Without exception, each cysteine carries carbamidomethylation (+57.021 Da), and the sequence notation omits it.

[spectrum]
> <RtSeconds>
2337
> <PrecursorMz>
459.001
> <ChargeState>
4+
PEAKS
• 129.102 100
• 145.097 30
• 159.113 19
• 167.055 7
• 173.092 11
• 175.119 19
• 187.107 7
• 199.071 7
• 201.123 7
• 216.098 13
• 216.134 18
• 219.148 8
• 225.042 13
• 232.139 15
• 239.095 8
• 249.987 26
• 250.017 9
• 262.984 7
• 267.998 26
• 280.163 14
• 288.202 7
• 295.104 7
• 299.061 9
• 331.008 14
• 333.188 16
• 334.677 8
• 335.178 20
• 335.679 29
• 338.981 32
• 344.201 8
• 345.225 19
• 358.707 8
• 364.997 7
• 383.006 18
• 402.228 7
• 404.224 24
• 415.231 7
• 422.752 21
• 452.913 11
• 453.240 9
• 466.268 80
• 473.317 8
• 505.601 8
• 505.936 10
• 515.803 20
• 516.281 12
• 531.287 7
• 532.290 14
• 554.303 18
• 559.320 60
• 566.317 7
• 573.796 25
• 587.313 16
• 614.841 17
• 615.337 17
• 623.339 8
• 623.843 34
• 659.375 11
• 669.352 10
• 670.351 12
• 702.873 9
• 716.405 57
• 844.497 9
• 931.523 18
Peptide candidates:
  TAKQSAESVSKGGEKLGR (99%)
Mods: none; Molecular formula: C75H133N25O28; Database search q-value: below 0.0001; Source protein: Mitochondrial import inner membrane translocase subunit TIM44 (TIMM44, O43615); Residues: 155-172; Taxon: Homo sapiens; Order not fixed by the main ion series: T1-A2, K3-Q4, G13-E14
Fragment matches:
- y1, 175.119
- y2, 232.139
- y3, 345.225
- y4, 473.317
- y6, 659.375
- y7, 716.405
- y7^2, 358.707
- y8, 844.497
- y8^2, 422.752
- y9, 931.523
- y9^2, 466.268
- y10^2, 515.803
- y10^3, 344.201
- y11^2, 559.320
- y12^2, 623.843
- y14^2, 702.873
- y16^3, 554.303
- b2, 173.092
- b5, 516.281
- b6, 587.313
- y12-18^2, 614.841
- y12-17^2, 615.337
- a2, 145.097
- SV-28 internal, 159.113
- SV internal, 187.107
- QS internal, 216.098
- SK internal, 216.134
- AKQS internal, 415.231

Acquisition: Species in the dataset: Homo sapiens and Mus musculus. Protease: trypsin. Which instrument? Q Exactive.